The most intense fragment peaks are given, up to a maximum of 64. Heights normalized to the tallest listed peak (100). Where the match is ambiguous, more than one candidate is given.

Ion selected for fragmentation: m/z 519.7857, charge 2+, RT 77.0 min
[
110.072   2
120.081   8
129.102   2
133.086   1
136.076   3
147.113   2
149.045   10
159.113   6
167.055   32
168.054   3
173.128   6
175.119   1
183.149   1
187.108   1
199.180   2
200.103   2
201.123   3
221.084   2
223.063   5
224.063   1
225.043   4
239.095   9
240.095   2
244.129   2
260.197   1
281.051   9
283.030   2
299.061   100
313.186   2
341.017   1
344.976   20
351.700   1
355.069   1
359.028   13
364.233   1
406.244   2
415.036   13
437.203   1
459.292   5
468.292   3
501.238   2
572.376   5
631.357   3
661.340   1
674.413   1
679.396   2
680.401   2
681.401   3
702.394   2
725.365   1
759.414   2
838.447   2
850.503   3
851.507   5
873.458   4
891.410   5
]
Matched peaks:
mz,ion
147.113,y1+
725.365,y6+
838.447,y7+
201.123,b2+
129.102,y1-H2O+
244.129,y2-NH3+
173.128,a2+
120.081,immonium F
Peptide candidates:
- TVISFVMNK	probable
Modifications: none
Chemical formula: C47H79N11O13S
Monoisotopic mass: 1037.5580 Da
Explained intensity: 8%
Measured neutral mass: 1037.557 Da

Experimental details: Sampled organism(s): Phaffia rhodozyma. The digesting enzyme was trypsin. The mass spectrometer used was Q Exactive HF-X, with HCD as the fragmentation method.